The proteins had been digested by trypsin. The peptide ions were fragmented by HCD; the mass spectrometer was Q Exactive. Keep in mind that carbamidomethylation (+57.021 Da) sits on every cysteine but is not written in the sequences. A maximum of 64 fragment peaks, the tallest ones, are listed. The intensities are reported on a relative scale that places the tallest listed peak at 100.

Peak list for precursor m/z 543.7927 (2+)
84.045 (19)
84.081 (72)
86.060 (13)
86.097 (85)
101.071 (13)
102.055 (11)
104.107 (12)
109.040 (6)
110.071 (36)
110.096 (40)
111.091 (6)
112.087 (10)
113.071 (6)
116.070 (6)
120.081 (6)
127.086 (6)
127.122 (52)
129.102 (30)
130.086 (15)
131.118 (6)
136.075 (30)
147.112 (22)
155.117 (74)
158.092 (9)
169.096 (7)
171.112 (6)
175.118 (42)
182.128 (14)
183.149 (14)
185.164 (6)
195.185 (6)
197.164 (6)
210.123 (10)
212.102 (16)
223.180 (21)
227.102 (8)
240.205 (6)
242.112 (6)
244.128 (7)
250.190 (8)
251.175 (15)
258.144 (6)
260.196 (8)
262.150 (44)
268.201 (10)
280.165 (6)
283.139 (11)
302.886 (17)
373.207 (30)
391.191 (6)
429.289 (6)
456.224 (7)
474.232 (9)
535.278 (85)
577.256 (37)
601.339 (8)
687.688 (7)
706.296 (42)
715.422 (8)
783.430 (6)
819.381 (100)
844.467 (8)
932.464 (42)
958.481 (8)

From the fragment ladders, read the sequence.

The precursor m/z of 543.7927 at charge 2+ translates to a neutral mass of 1085.571 Da.

Reading from the C-terminal end, the y series starts at water plus a proton (19.018):
y1 175.118: +156.100 = R
y2 262.150: +87.032 = S
y3 391.191: +129.041 = E
y 577.256: +186.065 = possibly W, or A + D, or E + G (order not shown)
y 706.296: +129.040 = E
y 819.381: +113.085 = L/I
y 932.464: +113.083 = L/I
From the last y ion to the whole peptide (MH+): 154.11 = K with the terminal +26.02

b fragments, read from the N-terminus, starting with one proton (1.007):
b1 155.117: +154.110 = K with the terminal +26.02
b2 268.201: +113.084 = L/I

Reading, N- to C-terminus: [+26.0157]-KLLE[186.065]ESR (unresolved stretches are given as masses). L is written for L/I.

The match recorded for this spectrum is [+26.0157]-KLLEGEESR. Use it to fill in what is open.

GE accounts for the 186.065 gap (calc. 186.064).
Total: 1085.572 Da calculated, 1085.571 Da from the precursor.

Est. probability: 90%
Peaks accounted for:
immonium E-H2O 84.05
immonium K-NH3 84.08
immonium L/I 86.10
immonium E 102.06
immonium R-NH3 112.09
a1 127.12
b1 155.12
y1-NH3 158.09
y1 175.12
a2 240.21
b2-H2O 250.19
b2-NH3 251.18
y2 262.15
b2 268.20
y3 391.19
precursor-NH3++ 535.28
y5 577.26
y6 706.30
y7 819.38
y8 932.46